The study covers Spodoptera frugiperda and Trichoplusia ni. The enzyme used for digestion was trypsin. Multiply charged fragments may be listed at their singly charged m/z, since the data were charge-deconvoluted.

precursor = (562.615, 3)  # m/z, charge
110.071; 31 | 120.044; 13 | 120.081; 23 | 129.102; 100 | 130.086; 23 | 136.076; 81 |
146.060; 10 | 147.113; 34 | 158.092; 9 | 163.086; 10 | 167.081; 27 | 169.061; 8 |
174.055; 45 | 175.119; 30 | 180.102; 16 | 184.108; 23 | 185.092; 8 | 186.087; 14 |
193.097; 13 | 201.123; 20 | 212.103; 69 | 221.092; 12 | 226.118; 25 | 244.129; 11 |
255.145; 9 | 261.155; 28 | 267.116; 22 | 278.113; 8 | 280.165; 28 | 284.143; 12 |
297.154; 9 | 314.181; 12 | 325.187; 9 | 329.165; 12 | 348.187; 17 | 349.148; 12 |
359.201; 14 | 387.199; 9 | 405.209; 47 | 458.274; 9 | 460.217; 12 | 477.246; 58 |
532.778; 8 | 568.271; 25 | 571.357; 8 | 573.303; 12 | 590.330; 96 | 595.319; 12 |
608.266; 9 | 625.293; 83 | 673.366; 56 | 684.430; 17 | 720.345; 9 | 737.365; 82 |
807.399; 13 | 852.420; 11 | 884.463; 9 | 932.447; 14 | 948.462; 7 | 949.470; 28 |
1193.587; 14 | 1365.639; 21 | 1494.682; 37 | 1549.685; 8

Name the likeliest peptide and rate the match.
1. KGQYLM[Oxidation]PNIGYGSNK 99%

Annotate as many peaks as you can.
129.102 -> y1-H2O, 130.086 -> y1-NH3, 136.076 -> imm Y, 147.113 -> y1, 158.092 -> int. GQ-CO, 184.108 -> int. PN-CO, 186.087 -> int. GQ, 193.097 -> int. GY-CO, 212.103 -> int. PN, 221.092 -> int. GY, 244.129 -> y2-NH3, 261.155 -> y2, 278.113 -> int. GYG, 297.154 -> b3-NH3, 314.181 -> b3, 325.187 -> int. PNI, 348.187 -> y3, 349.148 -> int. GQY, 387.199 -> y4-H2O, 405.209 -> y4, 460.217 -> b4-NH3, 477.246 -> b4, 568.271 -> y5, 573.303 -> b5-NH3, 590.330 -> b5, 608.266 -> y6-NH3, 625.293 -> y6, 673.366 -> b6-CH4SO, 720.345 -> b6-NH3, 737.365 -> b6, 852.420 -> y8, 884.463 -> b8-CH4SO, 932.447 -> y9-NH3, 948.462 -> b8, 949.470 -> y9

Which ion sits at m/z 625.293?
m/z 625.293 is identified as y6, representing the last 6 residues (GYGSNK), charge 1+.